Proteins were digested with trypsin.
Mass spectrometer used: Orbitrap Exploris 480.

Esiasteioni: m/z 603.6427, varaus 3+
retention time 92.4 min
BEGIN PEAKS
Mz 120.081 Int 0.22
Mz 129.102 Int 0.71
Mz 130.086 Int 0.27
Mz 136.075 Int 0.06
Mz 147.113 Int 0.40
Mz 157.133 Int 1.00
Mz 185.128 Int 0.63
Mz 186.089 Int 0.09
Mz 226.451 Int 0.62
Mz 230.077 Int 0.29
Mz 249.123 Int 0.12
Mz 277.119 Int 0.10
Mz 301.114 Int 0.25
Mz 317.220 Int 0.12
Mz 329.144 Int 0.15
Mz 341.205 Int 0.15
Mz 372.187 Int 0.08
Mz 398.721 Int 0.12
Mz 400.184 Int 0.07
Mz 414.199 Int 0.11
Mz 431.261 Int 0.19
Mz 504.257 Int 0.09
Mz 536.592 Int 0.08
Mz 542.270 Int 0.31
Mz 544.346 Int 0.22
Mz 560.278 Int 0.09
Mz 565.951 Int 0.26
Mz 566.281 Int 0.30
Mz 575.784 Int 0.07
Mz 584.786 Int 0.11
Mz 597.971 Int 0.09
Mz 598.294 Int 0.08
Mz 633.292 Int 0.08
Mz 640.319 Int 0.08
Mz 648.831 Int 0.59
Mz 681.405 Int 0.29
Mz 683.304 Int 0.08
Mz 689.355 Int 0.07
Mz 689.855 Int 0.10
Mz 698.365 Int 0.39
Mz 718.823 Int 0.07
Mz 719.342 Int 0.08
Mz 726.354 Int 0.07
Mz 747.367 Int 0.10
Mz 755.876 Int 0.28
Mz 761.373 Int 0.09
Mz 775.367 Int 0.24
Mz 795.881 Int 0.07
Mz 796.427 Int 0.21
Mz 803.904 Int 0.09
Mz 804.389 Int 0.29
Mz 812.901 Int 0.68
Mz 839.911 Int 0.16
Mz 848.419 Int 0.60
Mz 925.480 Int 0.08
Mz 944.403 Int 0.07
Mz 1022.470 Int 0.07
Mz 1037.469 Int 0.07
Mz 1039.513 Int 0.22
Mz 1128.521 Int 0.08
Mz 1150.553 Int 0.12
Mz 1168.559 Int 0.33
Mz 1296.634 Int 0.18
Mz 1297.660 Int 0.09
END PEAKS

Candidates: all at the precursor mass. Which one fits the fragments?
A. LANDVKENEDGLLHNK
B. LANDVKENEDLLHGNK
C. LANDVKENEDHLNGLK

C

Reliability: near certain, 99%
Peaks accounted for: 147.113 (y_1+ +K), 317.220 (y_3+ +GL), 431.261 (y_4+ +N), 544.346 (y_5+ +L), 681.405 (y_6+ +H), 341.205 (y_6++), 796.427 (y_7+ +D), 398.721 (y_7++), 925.480 (y_8+ +E), 1039.513 (y_9+ +N), 1168.559 (y_10+ +E), 584.786 (y_10++), 648.831 (y_11++ +K), 698.365 (y_12++ +V), 755.876 (y_13++ +D), 504.257 (y_13+++), 812.901 (y_14++ +N), 542.270 (y_14+++), 848.419 (y_15++ +A), 565.951 (y_15+++), 185.128 (b_2+ +LA), 414.199 (b_4+ +ND), 1128.521 (b_10+), 633.292 (b_11++ +H), 775.367 (b_14++ +LNG), 129.102 (y_1-H2O+), 130.086 (y_1-NH3+), 1150.553 (y_10-H2O+), 575.784 (y_10-H2O++), 640.319 (y_11-NH3++), 689.355 (y_12-H2O++), 689.855 (y_12-NH3++), 747.367 (y_13-NH3++), 804.389 (y_14-NH3++), 839.911 (y_15-NH3++), 157.133 (a_2+), 597.971 (precursor-NH3+++), 186.089 (internal AN), 230.077 (internal ND), 301.114 (internal AND), 329.144 (internal NDV), 372.187 (internal KEN), 400.184 (internal ANDV), 566.281 (y_15+++ iso1)